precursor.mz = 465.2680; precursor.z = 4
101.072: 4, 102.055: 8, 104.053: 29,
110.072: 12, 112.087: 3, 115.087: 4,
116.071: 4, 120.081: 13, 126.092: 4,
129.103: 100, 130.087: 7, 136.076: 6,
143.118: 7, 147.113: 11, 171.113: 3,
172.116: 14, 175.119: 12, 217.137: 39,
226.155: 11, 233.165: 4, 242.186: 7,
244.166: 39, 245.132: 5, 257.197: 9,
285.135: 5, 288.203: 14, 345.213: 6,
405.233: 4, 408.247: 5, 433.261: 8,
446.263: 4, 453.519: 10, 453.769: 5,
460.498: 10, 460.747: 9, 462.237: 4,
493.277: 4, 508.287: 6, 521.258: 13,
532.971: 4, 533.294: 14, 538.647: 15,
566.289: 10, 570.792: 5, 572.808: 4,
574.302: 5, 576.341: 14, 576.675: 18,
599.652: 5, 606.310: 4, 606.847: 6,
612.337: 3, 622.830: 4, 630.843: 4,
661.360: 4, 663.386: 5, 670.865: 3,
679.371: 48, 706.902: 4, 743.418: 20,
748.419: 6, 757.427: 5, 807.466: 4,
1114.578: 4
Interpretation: MIKKPLERESISTTPK (prob. 99%)
Mods: none
Formula: C81H144N22O25S
Precursor error: +1.9 ppm
Matched intensity: 66%
Measured neutral mass: 1857.043 Da
Order taken from the database: E7-S10
Peaks accounted for:
ion	m/z
y1	147.113
y2	244.166
y3	345.213
y4	446.263
y5	533.294
y10 2+	574.302
y11 2+	630.843
y12 2+	679.371
y13 2+	743.418
y14 2+	807.466
y14 3+	538.647
y15 3+	576.341
b2	245.132
b10 2+	606.847
b11 2+	663.386
b12 2+	706.902
b13 2+	757.427
y1-H2O	129.103
y1-NH3	130.087
y2-H2O	226.155
b13-H2O 2+	748.419
a2	217.137
int(IK)	242.186
int(KK)	257.197
E immonium	102.055
M immonium	104.053
R-NH3 immonium	112.087
y15 3+ isotope	576.675

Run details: Source organism: Homo sapiens. Recorded for this sample: strain: K562; material: nuclear fraction; extract: total protein; method: nanoLC-MS/MS Q Exactive Plus, data-dependent; fraction: unfractionated. Proteins were digested with trypsin. Fragmentation used: HCD.